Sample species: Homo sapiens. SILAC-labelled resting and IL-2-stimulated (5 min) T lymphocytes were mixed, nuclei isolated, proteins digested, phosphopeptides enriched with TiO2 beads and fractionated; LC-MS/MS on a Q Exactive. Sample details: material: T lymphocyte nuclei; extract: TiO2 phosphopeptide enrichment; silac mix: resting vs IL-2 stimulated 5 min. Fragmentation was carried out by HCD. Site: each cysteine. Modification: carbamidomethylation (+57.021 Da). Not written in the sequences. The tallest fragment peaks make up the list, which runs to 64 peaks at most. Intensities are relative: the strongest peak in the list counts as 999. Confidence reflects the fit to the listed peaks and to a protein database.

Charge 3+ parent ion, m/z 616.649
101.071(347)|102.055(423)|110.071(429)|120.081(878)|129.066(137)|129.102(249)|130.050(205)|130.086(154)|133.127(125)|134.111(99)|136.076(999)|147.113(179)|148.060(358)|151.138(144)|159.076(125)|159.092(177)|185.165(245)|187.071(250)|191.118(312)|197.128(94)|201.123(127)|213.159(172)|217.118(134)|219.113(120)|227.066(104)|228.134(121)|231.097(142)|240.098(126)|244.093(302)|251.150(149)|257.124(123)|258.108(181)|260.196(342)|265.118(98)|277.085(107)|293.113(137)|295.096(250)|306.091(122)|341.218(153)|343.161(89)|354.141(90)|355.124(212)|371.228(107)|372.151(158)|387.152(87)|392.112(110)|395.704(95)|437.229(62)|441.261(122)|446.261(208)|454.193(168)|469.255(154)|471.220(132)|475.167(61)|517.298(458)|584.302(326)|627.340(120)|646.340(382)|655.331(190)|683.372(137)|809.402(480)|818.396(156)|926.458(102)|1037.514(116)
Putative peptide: LVQQDVQDLYEAGELK - 99%
Calculated monoisotopic mass: 1846.9313 Da | Matched intensity: 49% | Source protein: Annexin A6 (ANXA6, P08133) | Position in protein: 176-191
Peak identities:
101.071(347) (immonium Q)|102.055(423) (immonium E)|110.071(429) (none)|120.081(878) (none)|129.066(137) (none)|129.102(249) (y1-H2O)|130.050(205) (none)|130.086(154) (y1-NH3)|133.127(125) (none)|134.111(99) (none)|136.076(999) (immonium Y)|147.113(179) (y1)|148.060(358) (none)|151.138(144) (none)|159.076(125) (none)|159.092(177) (none)|185.165(245) (a2)|187.071(250) (none)|191.118(312) (none)|197.128(94) (none)|201.123(127) (none)|213.159(172) (b2)|217.118(134) (none)|219.113(120) (none)|227.066(104) (none)|228.134(121) (none)|231.097(142) (none)|240.098(126) (int EAG-H2O)|244.093(302) (none)|251.150(149) (none)|257.124(123) (none)|258.108(181) (int EAG)|260.196(342) (y2)|265.118(98) (none)|277.085(107) (none)|293.113(137) (none)|295.096(250) (none)|306.091(122) (none)|341.218(153) (b3)|343.161(89) (int QDV)|354.141(90) (none)|355.124(212) (none)|371.228(107) (y3-H2O)|372.151(158) (int QQD)|387.152(87) (int EAGE)|392.112(110) (none)|395.704(95) (none)|437.229(62) (none)|441.261(122) (none)|446.261(208) (y4)|454.193(168) (none)|469.255(154) (none)|471.220(132) (int VQQD)|475.167(61) (none)|517.298(458) (y5)|584.302(326) (b5)|627.340(120) (none)|646.340(382) (y6)|655.331(190) (none)|683.372(137) (b6)|809.402(480) (y7)|818.396(156) (y14²⁺)|926.458(102) (b8)|1037.514(116) (y9)